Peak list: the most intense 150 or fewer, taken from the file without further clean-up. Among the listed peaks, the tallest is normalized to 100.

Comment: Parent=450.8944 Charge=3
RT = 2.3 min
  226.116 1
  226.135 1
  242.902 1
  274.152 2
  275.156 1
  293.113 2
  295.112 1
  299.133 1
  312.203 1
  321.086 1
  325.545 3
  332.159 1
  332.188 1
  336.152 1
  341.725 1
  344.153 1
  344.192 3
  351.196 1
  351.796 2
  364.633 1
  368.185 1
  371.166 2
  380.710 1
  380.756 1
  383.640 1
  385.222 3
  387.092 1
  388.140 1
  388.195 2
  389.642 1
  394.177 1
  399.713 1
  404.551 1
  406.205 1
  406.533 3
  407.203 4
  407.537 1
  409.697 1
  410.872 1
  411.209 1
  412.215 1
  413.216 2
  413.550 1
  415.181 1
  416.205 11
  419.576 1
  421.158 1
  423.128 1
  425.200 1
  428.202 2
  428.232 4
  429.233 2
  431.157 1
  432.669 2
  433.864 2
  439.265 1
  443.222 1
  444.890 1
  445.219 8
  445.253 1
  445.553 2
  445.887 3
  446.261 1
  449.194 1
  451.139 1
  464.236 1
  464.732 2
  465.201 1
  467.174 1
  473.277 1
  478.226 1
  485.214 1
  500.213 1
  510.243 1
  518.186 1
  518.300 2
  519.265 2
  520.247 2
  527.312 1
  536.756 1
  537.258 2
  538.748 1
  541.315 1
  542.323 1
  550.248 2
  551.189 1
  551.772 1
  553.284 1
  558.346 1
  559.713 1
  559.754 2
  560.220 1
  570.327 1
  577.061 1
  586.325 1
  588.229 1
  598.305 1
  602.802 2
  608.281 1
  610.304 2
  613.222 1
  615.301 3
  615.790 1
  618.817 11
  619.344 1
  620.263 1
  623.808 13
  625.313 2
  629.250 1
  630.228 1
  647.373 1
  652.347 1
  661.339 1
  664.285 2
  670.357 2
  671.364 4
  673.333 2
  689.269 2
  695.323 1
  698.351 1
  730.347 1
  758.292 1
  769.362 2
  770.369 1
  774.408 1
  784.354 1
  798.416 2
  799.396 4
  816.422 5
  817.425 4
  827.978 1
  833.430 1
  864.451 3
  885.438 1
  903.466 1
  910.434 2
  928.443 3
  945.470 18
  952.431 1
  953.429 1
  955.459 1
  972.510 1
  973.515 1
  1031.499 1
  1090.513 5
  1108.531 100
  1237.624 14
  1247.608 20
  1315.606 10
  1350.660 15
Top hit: NKYEEEINRR
Est. probability: 99%
Mods: none | Chemical formula: C56H91N19O20 | Calculated monoisotopic mass: 1349.6688 Da | Share of listed intensity explained: 48% | Cleavages seen: 7 of 9 | Protein: Keratin, type II cytoskeletal 7 (Krt7, Q9DCV7) | Observed mass: 1349.661 Da
What each peak is:
  226.12 b2-NH3
  344.19 y5++
  388.20 b3-H2O
  399.71 y6-H2O++
  406.21 b3
  428.23 y3-NH3
  429.23 y3-NH3 13C
  444.89 precursor-H2O+++
  445.22 precursor-NH3+++
  445.25 y3
  445.55 precursor-NH3+++ 13C
  446.26 y3 13C
  464.24 y7-H2O++
  464.73 y7-NH3++
  541.32 y4-NH3
  550.25 internal KYEE
  551.19 internal YEEE
  558.35 y4
  610.30 y9-NH3++
  618.82 y9++
  664.29 b5
  670.36 y5-NH3
  798.42 y6-H2O
  799.40 y6-NH3
  816.42 y6
  817.43 y6 13C
  928.44 y7-NH3
  945.47 y7
  1090.51 y8-H2O
  1108.53 y8
  1350.66 precursor

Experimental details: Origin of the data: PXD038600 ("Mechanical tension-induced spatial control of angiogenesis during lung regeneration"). The sample was prepared from Mus musculus. Proteins were cut into peptides with trypsin. MS/MS acquired on Q Exactive HF.